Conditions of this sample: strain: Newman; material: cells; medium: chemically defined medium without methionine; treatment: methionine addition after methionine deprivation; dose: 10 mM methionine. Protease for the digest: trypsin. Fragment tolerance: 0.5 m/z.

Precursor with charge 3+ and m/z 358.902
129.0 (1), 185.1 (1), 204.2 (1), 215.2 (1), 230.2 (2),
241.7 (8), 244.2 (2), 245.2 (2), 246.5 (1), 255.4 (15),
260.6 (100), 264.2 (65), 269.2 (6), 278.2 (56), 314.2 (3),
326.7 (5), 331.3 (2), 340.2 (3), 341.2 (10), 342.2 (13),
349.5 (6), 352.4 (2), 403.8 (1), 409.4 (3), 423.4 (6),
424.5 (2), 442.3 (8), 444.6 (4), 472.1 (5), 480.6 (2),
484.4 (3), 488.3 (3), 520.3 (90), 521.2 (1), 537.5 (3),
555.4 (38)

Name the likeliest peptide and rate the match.
VKTLLPLYK
P(correct): 99%

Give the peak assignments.
y3 423.4, y4 520.3, y4^2+ 260.6, y8^2+ 488.3, b4 442.3, b5 555.4, b5^2+ 278.2, b6^2+ 326.7, y4 isotope 521.2

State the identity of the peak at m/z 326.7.
The signal at m/z 326.7 is annotated b6^2+: the first 6 residues (VKTLLP), charge 2+.

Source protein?
5-methyltetrahydropteroyltriglutamate--homocysteine methyltransferase (metE, A6QE38), residues 176 to 184.

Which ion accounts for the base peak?
The identity of the m/z 260.6 peak is y4^2+: the last 4 residues (PLYK), charge 2+.

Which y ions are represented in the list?
y3, y4 and y8.